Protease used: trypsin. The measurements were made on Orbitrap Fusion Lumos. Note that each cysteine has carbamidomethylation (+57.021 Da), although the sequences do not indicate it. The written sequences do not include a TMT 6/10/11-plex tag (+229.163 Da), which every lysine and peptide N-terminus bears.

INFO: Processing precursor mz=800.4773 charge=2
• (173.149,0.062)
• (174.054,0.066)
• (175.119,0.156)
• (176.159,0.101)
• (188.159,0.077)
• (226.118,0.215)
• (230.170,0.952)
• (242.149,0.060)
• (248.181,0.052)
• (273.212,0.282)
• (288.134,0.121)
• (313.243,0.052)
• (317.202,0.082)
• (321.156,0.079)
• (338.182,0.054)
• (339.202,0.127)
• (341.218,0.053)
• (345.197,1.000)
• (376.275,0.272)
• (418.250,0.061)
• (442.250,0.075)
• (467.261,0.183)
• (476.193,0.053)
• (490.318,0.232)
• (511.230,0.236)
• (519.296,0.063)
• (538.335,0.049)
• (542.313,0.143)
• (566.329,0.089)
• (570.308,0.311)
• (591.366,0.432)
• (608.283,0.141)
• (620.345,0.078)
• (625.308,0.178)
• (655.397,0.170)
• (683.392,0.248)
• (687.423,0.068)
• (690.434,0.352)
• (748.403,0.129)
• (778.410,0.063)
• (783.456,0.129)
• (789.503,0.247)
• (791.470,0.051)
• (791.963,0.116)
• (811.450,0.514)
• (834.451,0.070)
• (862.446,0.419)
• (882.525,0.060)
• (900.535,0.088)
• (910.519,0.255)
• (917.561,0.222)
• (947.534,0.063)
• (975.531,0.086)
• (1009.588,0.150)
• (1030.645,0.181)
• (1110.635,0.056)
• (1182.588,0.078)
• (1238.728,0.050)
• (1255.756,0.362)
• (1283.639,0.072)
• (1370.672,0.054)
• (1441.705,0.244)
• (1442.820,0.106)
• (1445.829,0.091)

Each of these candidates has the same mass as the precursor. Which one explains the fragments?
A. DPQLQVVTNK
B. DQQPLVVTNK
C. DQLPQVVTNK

Answer: A, DPQLQVVTNK.

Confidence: very strong
Labelled peaks:
| m/z | ion |
|---|---|
| 376.275 | y1 |
| 490.318 | y2 |
| 591.366 | y3 |
| 690.434 | y4 |
| 789.503 | y5 |
| 917.561 | y6 |
| 1030.645 | y7 |
| 1255.756 | y9 |
| 345.197 | b1 |
| 442.250 | b2 |
| 570.308 | b3 |
| 683.392 | b4 |
| 811.450 | b5 |
| 910.519 | b6 |
| 1009.588 | b7 |
| 1110.635 | b8 |
| 900.535 | y6-NH3 |
| 1238.728 | y9-NH3 |
| 317.202 | a1 |
| 542.313 | a3 |
| 655.397 | a4 |
| 783.456 | a5 |
| 882.525 | a6 |
| 791.470 | parent-H2O^2 |
| 791.963 | parent-NH3^2 |
| 226.118 | internal PQ |
| 242.149 | internal QL |
| 339.202 | internal PQL |
| 341.218 | internal LQV |
| 467.261 | internal PQLQ |
| 566.329 | internal PQLQV |
| 230.170 | cleaved tag |